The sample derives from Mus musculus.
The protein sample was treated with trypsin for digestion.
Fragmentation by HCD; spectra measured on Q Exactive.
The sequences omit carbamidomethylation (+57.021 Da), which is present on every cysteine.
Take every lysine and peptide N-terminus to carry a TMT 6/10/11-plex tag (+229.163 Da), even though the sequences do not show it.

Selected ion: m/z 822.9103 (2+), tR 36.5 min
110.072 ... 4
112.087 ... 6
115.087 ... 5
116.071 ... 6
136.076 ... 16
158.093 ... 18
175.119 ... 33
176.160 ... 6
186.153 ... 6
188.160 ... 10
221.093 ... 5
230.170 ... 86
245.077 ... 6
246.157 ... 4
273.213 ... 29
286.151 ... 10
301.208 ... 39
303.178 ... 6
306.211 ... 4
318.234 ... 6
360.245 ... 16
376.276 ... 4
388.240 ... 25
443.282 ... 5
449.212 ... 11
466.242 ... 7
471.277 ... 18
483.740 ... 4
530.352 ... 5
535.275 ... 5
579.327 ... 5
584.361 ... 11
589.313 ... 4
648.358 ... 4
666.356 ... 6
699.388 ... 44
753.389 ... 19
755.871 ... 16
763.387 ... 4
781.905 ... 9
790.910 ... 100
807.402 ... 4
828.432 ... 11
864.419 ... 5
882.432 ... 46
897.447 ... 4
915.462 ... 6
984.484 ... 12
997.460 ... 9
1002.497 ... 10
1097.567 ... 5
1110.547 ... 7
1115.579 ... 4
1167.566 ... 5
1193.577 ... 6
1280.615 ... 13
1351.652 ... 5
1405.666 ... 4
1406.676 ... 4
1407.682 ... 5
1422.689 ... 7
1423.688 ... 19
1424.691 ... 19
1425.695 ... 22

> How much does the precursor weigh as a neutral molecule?
1643.806 Da, i.e. (m/z − 1.00728) × 2.

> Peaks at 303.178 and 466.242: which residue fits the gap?
It works out to 163.064, which fits tyrosine (Y) (residue mass 163.063).

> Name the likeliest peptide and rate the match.
1. ASM[+15.9949]LDESSLYGAR | confident

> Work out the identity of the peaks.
{"precursor-CH4SO++": 790.910, "whole tag": 230.170, "y8": 882.432, "b5-CH4SO": 699.388, "b1": 301.208, "y1": 175.119, "a1": 273.213, "b2": 388.240, "y7": 753.389, "y1-NH3": 158.093, "b3-CH4SO": 471.277, "a2": 360.245, "imm Y": 136.076, "y12-CH4SO": 1280.615, "b4-CH4SO": 584.361, "b6-CH4SO": 828.432, "y4-NH3": 449.212, "y3-NH3": 286.151, "b8-CH4SO": 1002.497, "y9": 997.460, "y10": 1110.547, "y4": 466.242, "imm R-NH3": 112.087, "y6": 666.356, "b7-CH4SO": 915.462, "y11-CH4SO": 1193.577, "y3": 303.178, "y8-H2O": 864.419, "y5": 579.327, "b3": 535.275, "b9-CH4SO": 1115.579, "b4": 648.358, "b5": 763.387, "y2": 246.157}